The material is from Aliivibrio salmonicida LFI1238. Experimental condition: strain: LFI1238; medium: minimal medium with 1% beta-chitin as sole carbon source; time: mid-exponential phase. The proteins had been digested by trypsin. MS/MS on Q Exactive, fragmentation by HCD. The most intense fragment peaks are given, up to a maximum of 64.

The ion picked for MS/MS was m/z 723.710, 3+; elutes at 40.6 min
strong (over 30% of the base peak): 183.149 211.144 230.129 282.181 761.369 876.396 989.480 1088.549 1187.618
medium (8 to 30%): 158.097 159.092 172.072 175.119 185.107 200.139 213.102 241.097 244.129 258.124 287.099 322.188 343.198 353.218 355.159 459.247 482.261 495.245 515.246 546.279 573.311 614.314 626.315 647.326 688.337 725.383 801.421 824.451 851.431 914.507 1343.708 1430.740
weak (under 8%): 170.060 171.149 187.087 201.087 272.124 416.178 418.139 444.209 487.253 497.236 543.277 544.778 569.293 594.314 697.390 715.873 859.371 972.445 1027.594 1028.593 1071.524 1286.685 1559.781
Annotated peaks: y1 +R 175.12, y2 +F 322.19, y3 +H 459.25, y3^2 230.13, y4 +S 546.28, y5 +T 647.33, y6 +N 761.37, y7 +D 876.40, y8 +I 989.48, y8^2 495.25, y9 +V 1088.55, y9^2 544.78, y10 +V 1187.62, y10^2 594.31, y11 +V 1286.69, y12 +G 1343.71, y13 +S 1430.74, y13^2 715.87, y14 +E 1559.78, y16^2 +AA 851.43, b2 +WA 258.12, y7-NH3 859.37, y9-NH3 1071.52, int. PI-CO 183.15, int. AE 201.09, int. PI 211.14, int. SGV 244.13, int. AAE 272.12, int. API 282.18, int. SGVV 343.20, int. APIA 353.22, int. IDNT 444.21, int. PIAAE 482.26, int. PIAAES 569.29, imm W 159.09
Candidates:
#1 WAPIAAESGVVVIDNTSHFR (prob. 99%)
Monoisotopic mass: 2168.1015 Da
Bond coverage: 16 of 19
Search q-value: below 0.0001
Source protein: Aspartate-semialdehyde dehydrogenase (asd, B6EIW4)
Protein positions: 82-101
Protein's organism: Aliivibrio salmonicida
Order not fixed by the main ion series: W1-A2, P3-I4
Likely also present: NGDMLILDAVNNR [z=2] - b2 172.07, b3 287.10, b4 418.14, y5 573.31, y6 688.34, y7 801.42, y8 914.51, y9 1027.59